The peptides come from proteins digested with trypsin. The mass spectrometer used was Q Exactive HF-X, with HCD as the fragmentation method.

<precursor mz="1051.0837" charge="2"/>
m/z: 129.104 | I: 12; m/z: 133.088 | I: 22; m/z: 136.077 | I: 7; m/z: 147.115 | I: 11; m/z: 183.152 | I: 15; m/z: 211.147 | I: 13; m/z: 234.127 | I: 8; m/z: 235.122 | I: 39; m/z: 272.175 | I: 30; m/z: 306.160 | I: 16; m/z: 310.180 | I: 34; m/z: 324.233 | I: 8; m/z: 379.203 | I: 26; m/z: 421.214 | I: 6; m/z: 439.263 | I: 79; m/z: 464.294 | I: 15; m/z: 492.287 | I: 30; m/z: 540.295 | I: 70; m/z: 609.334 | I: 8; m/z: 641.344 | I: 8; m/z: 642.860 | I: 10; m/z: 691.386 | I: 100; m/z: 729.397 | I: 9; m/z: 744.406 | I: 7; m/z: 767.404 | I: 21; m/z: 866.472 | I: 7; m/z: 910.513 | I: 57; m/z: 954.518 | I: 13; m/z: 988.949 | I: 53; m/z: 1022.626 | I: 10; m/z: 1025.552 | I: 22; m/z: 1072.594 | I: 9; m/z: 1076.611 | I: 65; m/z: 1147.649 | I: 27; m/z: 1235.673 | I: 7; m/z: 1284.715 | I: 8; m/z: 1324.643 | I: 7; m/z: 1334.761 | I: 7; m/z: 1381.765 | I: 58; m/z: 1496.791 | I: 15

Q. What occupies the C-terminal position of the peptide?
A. Lysine (K)

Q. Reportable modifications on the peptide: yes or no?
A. Reportable modification: yes; cyclisation to pyroglutamate on the N-terminus.

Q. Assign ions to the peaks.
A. 147.115 = y_1 +K, 310.180 = y_2 +Y, 609.334 = y_5 +GIE, 767.404 = y_7 +GT, 866.472 = y_8 +V, 1076.611 = y_10 +PL, 1147.649 = y_11 +A, 1284.715 = y_12 +H, 642.860 = y_12++, 1381.765 = y_13 +P, 691.386 = y_13++, 1496.791 = y_14 +D, 910.513 = y_17++ +PLL, 379.203 = b_4, 492.287 = b_5 +L, 954.518 = b_9, 1025.552 = b_10 +A, 1334.761 = b_13 +PLV, 129.104 = y_1-H2O, 421.214 = y_3-H2O, 464.294 = a_5, 183.152 = int. PL-CO, 211.147 = int. PL, 235.122 = int. PH, 306.160 = int. PHA, 324.233 = int. PLL, 439.263 = int. PLLD, 136.077 = immonium Y

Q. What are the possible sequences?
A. [-17.0265]-QAVPLLDPHAPLVGTGIEYK
Posterior probability: 99%

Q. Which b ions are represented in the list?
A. b4, b5, b9, b10 and b13.

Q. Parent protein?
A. DNA-directed RNA polymerase subunit beta (rpoB, A0AB35G0Y6, Leuconostoc gelidum), residues 652 to 671; it is shared, with other genes numbering 1.